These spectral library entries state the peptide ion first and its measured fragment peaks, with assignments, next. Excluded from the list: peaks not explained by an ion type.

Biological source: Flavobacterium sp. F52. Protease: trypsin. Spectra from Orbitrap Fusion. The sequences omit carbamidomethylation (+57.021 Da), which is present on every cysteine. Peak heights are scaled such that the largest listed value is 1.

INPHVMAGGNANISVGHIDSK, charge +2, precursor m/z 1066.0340
334.187 <0.08> [PHV internal]
444.244 <0.05> [y4-H2O]
462.249 <0.06> [b4]
533.314 <0.10> [a5]
536.261 <0.05> [PHVMA internal]
561.312 <0.27> [b5]
599.308 <0.05> [y5]
656.332 <0.26> [y6]
692.354 <0.10> [b6]
755.397 <0.04> [y7]
763.389 <0.13> [b7]
820.405 <0.05> [b8]
842.435 <0.19> [y8]
891.961 <0.05> [b18²⁺]
949.468 <0.23> [b19²⁺]
952.473 <1.00> [y19²⁺]
984.479 <0.06> [b20-NH3²⁺]
1000.477 <0.05> [y20-H2O²⁺]
1009.483 <0.05> [y20²⁺]
1057.030 <0.18> [precursor-H2O²⁺]
1368.682 <0.07> [y14]
How sure: firm

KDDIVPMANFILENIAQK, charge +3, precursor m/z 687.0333
346.211 <0.09> [y3]
408.231 <0.03> [y7²⁺]
414.181 <0.09> [PMAN internal]
427.228 <0.03> [NIAQ internal]
472.239 <0.06> [b4]
492.742 <0.13> [b9²⁺]
538.315 <0.08> [y9²⁺]
543.314 <0.04> [a5]
554.286 <0.03> [b5-NH3]
561.248 <0.09> [PMANF internal]
566.278 <0.30> [b10²⁺]
571.305 <0.55> [b5]
573.335 <0.15> [y5]
622.819 <0.09> [b11²⁺]
674.328 <0.09> [PMANFI internal]
681.357 <0.13> [precursor-NH3³⁺]
702.376 <0.46> [y6]
736.383 <0.04> [y13-NH3²⁺]
744.899 <0.06> [y13²⁺]
745.397 <0.09> [y13²⁺ M+1]
799.402 <0.15> [b7]
800.896 <0.03> [b14²⁺]
815.458 <1.00> [y7]
870.436 <0.16> [b8]
892.976 <0.04> [b16²⁺]
928.548 <0.15> [y8]
984.477 <0.28> [b9]
1131.553 <0.10> [b10]
How sure: firm

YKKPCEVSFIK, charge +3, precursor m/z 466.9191
292.166 <0.13> [b2]
387.134 <0.62> [PCE internal]
403.692 <0.32> [b6²⁺]
488.232 <0.18> [b8-NH3²⁺]
490.246 <0.40> [y8²⁺]
494.297 <0.99> [y4]
496.747 <0.22> [b8²⁺]
554.298 <0.34> [y9²⁺]
554.796 <0.35> [y9²⁺ M+1]
593.362 <0.39> [y5]
677.345 <0.18> [b5]
720.299 <0.19> [PCEVSF internal]
722.405 <0.14> [y6]
806.390 <0.12> [b6]
807.386 <0.12> [b6 M+1]
864.442 <0.14> [y7-H2O]
882.439 <0.46> [y7]
979.492 <1.00> [y8]
How sure: firm